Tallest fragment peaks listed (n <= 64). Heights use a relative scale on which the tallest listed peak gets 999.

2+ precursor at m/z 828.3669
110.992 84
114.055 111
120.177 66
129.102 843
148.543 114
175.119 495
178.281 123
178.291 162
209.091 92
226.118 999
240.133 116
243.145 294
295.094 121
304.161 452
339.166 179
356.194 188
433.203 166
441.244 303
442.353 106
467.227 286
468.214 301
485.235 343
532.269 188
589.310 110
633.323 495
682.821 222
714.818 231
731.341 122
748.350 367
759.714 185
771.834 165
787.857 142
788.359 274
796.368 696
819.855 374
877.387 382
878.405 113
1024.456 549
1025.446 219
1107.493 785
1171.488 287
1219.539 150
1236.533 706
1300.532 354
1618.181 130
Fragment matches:
114.055  b1
175.119  y1
243.145  int(NK)
304.161  y2
339.166  b3-NH3
356.194  b3
433.203  y3
467.227  b4-H2O
485.235  b4
532.269  y4
633.323  y5
682.821  y11-CH4SO^2
714.818  y11^2
748.350  y6
771.834  y12^2
796.368  p-CH4SO^2
819.855  p-NH3^2
877.387  y7
1024.456  y8
1107.493  y9-CH4SO
1171.488  y9
1236.533  y10-CH4SO
1300.532  y10
Sequence: [Acetyl]-ANKEM[Oxidation]FEDTVEER (high, 99%)
Mods: acetylation on the N-terminus and oxidation on M5
Chemical formula: C68H106N18O28S
Monoisotopic mass: 1654.7145 Da
Error: +2.9 ppm
Cleavages seen: 12 of 12
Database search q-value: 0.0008
Precursor neutral mass: 1654.719 Da

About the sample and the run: Sample organism: Xenopus laevis. The sample: material: egg extract replicating chromatin; fraction: band 08. Proteins were proteolysed with trypsin. Mass spectrometer used: Orbitrap Fusion Lumos.